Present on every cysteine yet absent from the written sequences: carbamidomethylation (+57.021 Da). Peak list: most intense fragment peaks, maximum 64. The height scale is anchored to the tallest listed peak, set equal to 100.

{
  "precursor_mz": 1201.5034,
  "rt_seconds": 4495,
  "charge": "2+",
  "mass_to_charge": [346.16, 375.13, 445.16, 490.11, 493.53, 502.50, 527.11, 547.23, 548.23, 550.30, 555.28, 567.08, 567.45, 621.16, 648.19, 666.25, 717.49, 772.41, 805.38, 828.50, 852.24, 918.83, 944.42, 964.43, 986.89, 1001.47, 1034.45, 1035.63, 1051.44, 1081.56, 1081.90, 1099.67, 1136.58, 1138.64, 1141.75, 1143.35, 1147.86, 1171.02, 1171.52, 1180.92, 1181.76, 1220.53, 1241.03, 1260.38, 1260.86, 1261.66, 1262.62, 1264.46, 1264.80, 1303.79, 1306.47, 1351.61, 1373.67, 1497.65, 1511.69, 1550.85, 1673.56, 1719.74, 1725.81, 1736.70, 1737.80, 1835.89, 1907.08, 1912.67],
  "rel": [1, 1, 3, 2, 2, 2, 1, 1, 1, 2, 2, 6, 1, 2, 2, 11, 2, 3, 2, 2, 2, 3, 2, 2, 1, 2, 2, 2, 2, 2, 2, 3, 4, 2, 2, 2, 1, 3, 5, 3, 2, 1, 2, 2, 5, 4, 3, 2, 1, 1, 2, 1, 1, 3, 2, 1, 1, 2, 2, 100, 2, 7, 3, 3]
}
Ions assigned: 490.11 [y4+], 550.30 [b5-NH3+], 567.08 [b5+], 648.19 [b6-H2O+], 666.25 [b6+], 1051.44 [b9+], 1099.67 [y19++], 1136.58 [y10+], 1264.46 [y11+], 1511.69 [y13+], 1736.70 [y15+], 1737.80 [y15+ isotope], 1835.89 [y16+], 1912.67 [b17+]
ID: GFQYAVPQCSQGDCSNLDEAR
Match confidence: very high, 99%
Formula: C98H148N30O37S2
Monoisotopic mass: 2401.0063 Da
Precursor error: -5.9 ppm
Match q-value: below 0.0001
From protein: Peptidase C1A papain C-terminal domain-containing protein (AB1Y20_001175, A0AB34KCT8)
Position in protein: 158-178
Measured neutral mass: 2400.992 Da
Stretches of unproven order: G1-F2, Q3-A5, P7-Q8, G12-L17, D18-R21

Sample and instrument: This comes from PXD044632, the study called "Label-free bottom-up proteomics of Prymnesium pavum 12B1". Sample source (organism): Prymnesium parvum. Sample conditions: strain: 12B1; material: lyophilized cell pellet; extract: tryptic peptides (urea/SDS lysate). Digestion was done with trypsin. Instrument and fragmentation method: Orbitrap Fusion, CID. Expect fragment mass errors of up to 0.5 m/z.